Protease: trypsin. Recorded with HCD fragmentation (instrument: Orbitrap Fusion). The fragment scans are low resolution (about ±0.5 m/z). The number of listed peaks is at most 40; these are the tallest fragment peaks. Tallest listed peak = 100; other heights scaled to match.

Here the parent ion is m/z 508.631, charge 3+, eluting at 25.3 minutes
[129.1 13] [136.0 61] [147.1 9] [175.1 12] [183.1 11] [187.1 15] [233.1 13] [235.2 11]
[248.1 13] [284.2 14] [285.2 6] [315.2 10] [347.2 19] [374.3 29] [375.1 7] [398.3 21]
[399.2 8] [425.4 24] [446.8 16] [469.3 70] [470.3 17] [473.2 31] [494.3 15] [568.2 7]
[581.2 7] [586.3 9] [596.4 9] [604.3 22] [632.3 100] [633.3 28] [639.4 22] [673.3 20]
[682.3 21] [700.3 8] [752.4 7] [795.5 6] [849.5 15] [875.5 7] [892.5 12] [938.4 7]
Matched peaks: 147.1 is y1 +K, 284.2 is y2 +H, 568.2 is y4 +K[+43.0058]L, 682.3 is y5 +N, 795.5 is y6 +I, 892.5 is y7 +P, 446.8 is y7^2, 469.3 is b4, 235.2 is b4^2, 632.3 is b5 +Y, 875.5 is y7-17, 938.4 is b8-18, 604.3 is a5, 129.1 is a1 or y1-18, 398.3 is b3 or y6^2, 136.0 is immonium Y, 470.3 is b4 isotope, 633.3 is b5 isotope
Best candidate: RQLAYPINK[+43.0058]LHK 0.85
Elemental formula: C69H114N22O17
Intensity explained: 59%
Bond coverage: 7 of 11
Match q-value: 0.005
Residues the ladder does not order: R1-A4, K9-L10